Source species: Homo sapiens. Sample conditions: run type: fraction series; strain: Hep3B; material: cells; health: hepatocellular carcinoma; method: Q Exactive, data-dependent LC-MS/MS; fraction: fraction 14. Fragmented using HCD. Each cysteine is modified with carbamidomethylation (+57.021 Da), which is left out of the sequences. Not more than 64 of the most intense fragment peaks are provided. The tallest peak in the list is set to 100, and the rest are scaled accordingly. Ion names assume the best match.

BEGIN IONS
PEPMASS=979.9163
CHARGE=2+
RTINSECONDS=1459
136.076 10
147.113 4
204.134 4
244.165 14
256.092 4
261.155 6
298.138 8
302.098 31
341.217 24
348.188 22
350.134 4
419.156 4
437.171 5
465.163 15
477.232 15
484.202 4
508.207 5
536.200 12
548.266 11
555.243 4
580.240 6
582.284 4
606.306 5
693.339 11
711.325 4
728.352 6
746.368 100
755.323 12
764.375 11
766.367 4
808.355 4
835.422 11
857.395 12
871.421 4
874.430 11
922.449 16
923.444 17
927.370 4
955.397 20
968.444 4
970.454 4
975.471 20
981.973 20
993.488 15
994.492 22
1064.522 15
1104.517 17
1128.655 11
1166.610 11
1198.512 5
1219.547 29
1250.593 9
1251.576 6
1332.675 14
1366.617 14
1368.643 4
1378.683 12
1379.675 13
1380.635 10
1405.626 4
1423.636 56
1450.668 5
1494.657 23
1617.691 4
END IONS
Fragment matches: 136.08 is immonium Y | 147.11 is y1 | 204.13 is y2 | 261.16 is y3 | 302.10 is b3 | 348.19 is y4 | 350.13 is internal-GEY | 465.16 is b4 | 477.23 is y5 | 508.21 is a5 | 536.20 is b5 | 548.27 is y6 | 728.35 is y8-H2O | 746.37 is y8 | 857.40 is y9-NH3 | 874.43 is y9 | 975.47 is y10 | 1104.52 is y11 | 1219.55 is y12 | 1366.62 is y13 | 1405.63 is y14-H2O | 1423.64 is y14 | 1494.66 is y15
Possible sequences:
#1 N[+0.9840]GEYAGFDETQPTAESGGK (0.99)
Mods: deamidation on N1
Precursor mass error: +0.2 ppm
Intensity explained: 53%
Backbone bonds with an ion: 15 of 18
Protein: Phosphoserine phosphatase (PSPH, P78330)
Protein's organism: Homo sapiens
Order taken from the database: N1-E3, P12-T13